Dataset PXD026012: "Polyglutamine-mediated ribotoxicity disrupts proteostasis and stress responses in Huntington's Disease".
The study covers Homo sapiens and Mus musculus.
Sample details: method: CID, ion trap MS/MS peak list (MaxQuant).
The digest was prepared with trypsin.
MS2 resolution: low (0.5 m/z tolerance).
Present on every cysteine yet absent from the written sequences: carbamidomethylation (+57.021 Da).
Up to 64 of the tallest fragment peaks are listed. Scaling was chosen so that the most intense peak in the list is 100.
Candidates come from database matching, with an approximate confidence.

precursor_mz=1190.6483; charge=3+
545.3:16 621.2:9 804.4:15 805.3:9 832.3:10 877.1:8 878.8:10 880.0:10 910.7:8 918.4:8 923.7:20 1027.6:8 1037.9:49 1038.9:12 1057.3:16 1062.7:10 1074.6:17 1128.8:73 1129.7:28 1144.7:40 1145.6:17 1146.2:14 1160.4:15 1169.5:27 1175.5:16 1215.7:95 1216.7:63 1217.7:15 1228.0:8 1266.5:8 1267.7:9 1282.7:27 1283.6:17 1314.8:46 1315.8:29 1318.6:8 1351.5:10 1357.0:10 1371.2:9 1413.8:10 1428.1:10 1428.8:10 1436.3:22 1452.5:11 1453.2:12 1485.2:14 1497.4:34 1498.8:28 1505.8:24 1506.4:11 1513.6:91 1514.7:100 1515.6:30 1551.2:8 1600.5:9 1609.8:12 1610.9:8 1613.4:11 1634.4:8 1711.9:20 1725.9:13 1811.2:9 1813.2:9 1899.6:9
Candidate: none found
Observed mass: 3568.923 Da